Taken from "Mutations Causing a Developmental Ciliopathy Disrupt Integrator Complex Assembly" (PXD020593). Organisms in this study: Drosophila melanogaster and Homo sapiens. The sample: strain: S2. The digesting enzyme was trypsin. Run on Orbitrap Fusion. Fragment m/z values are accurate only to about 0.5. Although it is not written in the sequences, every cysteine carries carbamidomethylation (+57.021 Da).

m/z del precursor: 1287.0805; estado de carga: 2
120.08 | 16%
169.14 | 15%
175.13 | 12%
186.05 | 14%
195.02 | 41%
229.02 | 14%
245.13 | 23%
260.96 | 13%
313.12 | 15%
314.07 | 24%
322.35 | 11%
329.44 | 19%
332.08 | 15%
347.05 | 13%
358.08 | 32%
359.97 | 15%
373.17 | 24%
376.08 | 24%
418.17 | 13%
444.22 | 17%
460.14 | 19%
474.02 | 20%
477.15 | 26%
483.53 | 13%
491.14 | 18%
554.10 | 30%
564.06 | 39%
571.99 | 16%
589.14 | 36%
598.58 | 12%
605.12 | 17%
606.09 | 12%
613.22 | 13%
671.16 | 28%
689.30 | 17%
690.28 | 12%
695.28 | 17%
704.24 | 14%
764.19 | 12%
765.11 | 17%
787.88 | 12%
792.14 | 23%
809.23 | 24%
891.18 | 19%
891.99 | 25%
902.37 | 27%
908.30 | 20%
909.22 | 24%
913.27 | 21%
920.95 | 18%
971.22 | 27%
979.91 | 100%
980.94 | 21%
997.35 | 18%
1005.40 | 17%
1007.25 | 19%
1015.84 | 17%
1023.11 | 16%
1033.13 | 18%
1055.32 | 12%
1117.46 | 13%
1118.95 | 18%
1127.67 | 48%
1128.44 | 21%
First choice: GFDPFMNVVLDDTVEECKDNTK
Certainty: 90%
Also possible: none
PTMs: only the fixed ones | Chemical formula: C110H169N27O40S2 | Calculated monoisotopic mass: 2572.1462 Da | Precursor error: +0.1 ppm | Matched intensity: 21% | Bond coverage: 8 of 21 | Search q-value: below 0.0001 | Source protein: Probable small nuclear ribonucleoprotein G (SNRPG, Q9VXE0) | Residues: 33-54 | Taxon: Drosophila melanogaster | Neutral mass: 2572.146 Da | Order taken from the database: G1-D3, P4-F5, L10-C17, D19-K22
Fragment matches:
- 477.15: y_4
- 605.12: y_5 +K
- 1127.67: y_19++
- 564.06: b_5
- 695.28: b_6 +M
- 809.23: b_7 +N
- 908.30: b_8 +V
- 1007.25: b_9 +V
- 460.14: y_4-NH3
- 792.14: b_7-NH3
- 1005.40: y_17++ or y_8-H2O
- 120.08: F immonium